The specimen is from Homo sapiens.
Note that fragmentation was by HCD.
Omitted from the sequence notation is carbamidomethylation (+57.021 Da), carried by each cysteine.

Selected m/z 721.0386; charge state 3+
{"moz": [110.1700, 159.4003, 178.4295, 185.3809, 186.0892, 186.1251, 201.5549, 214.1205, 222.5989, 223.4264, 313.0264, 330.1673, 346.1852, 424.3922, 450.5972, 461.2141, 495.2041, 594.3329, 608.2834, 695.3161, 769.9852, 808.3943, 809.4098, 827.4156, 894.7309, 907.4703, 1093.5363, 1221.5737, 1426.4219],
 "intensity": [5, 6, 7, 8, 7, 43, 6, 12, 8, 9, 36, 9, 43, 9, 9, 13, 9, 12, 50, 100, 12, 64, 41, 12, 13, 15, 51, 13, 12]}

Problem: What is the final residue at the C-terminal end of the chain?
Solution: The residue is arginine (R).

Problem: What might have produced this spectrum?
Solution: NVLGNLSEIQGEVLSFDGNR
Reliability: very strong, 99%

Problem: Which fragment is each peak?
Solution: 186.0892 is int(QG) | 186.1251 is a_2 | 214.1205 is b_2 | 222.5989 is y_4-NH3²⁺ | 330.1673 is int(LSE) | 346.1852 is y_3 | 461.2141 is y_4 | 594.3329 is b_6-NH3 | 608.2834 is y_5 | 695.3161 is y_6 | 808.3943 is y_7 | 907.4703 is y_8 | 1093.5363 is y_10

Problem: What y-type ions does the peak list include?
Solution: y3, y4, y5, y6, y7, y8 and y10.

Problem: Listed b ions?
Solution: b2.

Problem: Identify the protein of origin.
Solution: BAG family molecular chaperone regulator 5 (BAG5, Q9UL15), residues 371 to 390.